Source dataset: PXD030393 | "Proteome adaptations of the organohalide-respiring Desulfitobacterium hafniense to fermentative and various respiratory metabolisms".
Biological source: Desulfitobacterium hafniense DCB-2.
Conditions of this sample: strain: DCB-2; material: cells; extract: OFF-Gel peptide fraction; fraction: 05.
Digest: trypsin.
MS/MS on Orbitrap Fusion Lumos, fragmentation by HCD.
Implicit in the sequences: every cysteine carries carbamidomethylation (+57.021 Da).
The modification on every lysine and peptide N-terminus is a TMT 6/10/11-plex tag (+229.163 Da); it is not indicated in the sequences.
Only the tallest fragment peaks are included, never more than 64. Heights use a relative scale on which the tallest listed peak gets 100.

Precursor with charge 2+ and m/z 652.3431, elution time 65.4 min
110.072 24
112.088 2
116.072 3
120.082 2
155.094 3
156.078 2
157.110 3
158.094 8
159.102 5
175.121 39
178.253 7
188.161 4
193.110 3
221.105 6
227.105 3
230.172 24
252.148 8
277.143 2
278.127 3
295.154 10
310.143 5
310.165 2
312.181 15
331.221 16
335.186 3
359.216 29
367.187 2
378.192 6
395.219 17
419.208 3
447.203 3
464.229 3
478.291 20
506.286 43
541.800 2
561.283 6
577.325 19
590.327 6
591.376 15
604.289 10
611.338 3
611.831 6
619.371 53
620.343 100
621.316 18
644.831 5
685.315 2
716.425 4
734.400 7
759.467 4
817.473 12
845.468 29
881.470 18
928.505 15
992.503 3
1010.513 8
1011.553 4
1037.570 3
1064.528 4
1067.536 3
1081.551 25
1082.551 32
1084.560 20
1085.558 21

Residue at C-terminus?
R, that is, arginine.

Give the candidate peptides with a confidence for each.
EFLPEM[+15.9949]HR
P(correct): 99%

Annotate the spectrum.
{"175.121": "y1", "312.181": "y2", "685.315": "y5", "359.216": "b1", "506.286": "b2", "619.371": "b3", "716.425": "b4", "845.468": "b5", "992.503": "b6", "157.110": "y1-18", "158.094": "y1-17", "295.154": "y2-17", "395.219": "y3-64", "621.316": "y5-64", "734.400": "y6-64", "881.470": "y7-64", "464.229": "y7-18^2+", "928.505": "b6-64", "331.221": "a1", "478.291": "a2", "591.376": "a3", "817.473": "a5", "620.343": "prec-64^2+", "110.072": "Imm-H", "112.088": "Imm-R-17", "120.082": "Imm-F", "230.172": "cleaved tag"}

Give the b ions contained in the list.
b1, b2, b3, b4, b5 and b6.

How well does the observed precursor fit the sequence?
Theory gives m/z 652.3370; the error is then +9.4 ppm.

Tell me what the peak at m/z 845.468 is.
The ion at m/z 845.468 is b5, corresponding to the first 5 residues (EFLPE), charge 1+.

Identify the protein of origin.
Oligopeptidase F (Dhaf_3050, B8G012), residues 280 to 287.